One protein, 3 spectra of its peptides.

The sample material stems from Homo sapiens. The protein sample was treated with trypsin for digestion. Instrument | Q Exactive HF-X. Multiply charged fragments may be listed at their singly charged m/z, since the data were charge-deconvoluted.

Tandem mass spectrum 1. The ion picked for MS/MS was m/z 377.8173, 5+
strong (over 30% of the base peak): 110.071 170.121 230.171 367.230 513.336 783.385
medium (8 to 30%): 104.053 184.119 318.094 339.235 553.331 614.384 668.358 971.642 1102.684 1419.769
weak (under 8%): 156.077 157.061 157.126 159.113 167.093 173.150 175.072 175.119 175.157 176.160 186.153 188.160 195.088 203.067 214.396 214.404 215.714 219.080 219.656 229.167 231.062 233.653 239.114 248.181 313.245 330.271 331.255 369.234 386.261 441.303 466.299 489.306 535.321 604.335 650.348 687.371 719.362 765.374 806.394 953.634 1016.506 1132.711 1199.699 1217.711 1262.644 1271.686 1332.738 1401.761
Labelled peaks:
- 104.053: imm(M)
- 110.071: imm(H)
- 175.072: int(SD-28)
- 184.119: b1(2+)
- 203.067: int(SD)
- 230.171: intact tag
- 231.062: int(DD)
- 233.653: b2(2+)
- 239.114: int(TH)
- 318.094: int(SDD)
- 339.235: a1
- 367.230: b1
- 466.299: b2
- 489.306: int(MK[+229.1629])
- 513.336: y2
- 535.321: b3-18
- 553.331: b3
- 604.335: int(DMK[+229.1629])
- 614.384: y3
- 650.348: b4-18
- 668.358: b4
- 719.362: int(DDMK[+229.1629])
- 765.374: b5-18
- 783.385: b5
- 953.634: y4-18
- 971.642: y4
- 1102.684: y5
- 1199.699: y6-18
- 1217.711: y6
- 1271.686: b7
- 1332.738: y7
- 1401.761: y8-18
- 1419.769: y8
Top candidate: [+229.1629]-HVSDDMK[+229.1629]THK[+229.1629]
Chance of being right: 0.99

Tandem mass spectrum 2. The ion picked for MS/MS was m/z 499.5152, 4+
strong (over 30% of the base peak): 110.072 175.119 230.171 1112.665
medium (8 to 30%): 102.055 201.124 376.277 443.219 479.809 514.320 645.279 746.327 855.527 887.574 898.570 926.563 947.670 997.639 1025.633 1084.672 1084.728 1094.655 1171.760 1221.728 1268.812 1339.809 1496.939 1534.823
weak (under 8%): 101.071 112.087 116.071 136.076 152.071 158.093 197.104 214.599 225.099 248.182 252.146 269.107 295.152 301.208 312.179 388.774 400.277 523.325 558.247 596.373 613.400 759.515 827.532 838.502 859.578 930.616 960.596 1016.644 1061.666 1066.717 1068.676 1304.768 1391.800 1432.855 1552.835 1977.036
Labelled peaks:
- 102.055: imm(E)
- 110.072: imm(H)
- 112.087: imm(R-17)
- 158.093: y1-17
- 175.119: y1
- 197.104: int(SH-28)
- 225.099: int(SH)
- 230.171: intact tag
- 269.107: int(MH)
- 295.152: y2-17
- 301.208: b1
- 312.179: y2
- 400.277: b2
- 443.219: y3
- 558.247: y4
- 596.373: b4-17
- 613.400: b4
- 645.279: y5
- 746.327: y6
- 827.532: a6
- 838.502: b6-17
- 855.527: b6
- 898.570: a7
- 926.563: b7
- 997.639: a8
- 1025.633: b8
- 1084.672: a9
- 1094.655: b9-18
- 1112.665: b9
- 1534.823: b13-18
- 1552.835: b13
Top candidate: [+229.1629]-AVGRLEAVSHTSDMHR
Chance of being right: 0.99

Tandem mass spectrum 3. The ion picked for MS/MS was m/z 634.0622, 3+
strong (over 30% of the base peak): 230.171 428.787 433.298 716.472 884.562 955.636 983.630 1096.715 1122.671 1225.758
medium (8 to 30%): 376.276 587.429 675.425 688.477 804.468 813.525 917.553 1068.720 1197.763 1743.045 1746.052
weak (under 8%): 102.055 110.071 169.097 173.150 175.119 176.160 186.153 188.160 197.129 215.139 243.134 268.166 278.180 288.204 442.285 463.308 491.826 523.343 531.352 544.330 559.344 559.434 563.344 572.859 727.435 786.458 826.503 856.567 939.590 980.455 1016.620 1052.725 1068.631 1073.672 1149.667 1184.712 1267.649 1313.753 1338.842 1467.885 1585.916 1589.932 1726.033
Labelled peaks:
- 102.055: imm(E)
- 169.097: int(PA)
- 215.139: int(LE-28)
- 230.171: intact tag
- 243.134: int(LE)
- 268.166: int(PAV)
- 376.276: y1
- 433.298: y2
- 544.330: y8(2+)
- 559.434: a1
- 587.429: b1
- 675.425: y4
- 688.477: a2
- 716.472: b2
- 786.458: y5-18
- 804.468: y5
- 813.525: b3
- 856.567: a4
- 884.562: b4
- 917.553: y6
- 955.636: a5
- 983.630: b5
- 1016.620: y7
- 1068.720: a6
- 1096.715: b6
- 1184.712: y9
- 1197.763: a7
- 1225.758: b7
- 1313.753: y10
- 1338.842: b8
- 1467.885: b9
Top candidate: [+229.1629]-K[+229.1629]EPAVLELEGK[+229.1629]
Chance of being right: 0.99

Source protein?
Adenylyl cyclase-associated protein 1 (CAP1, Q01518).

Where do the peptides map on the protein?
AVGRLEAVSHTSDMHR (14-29), HVSDDMKTHK (273-282), KEPAVLELEGK (317-327).

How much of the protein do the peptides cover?
Residues covered: 37; residues in the protein: 475; coverage: 8%.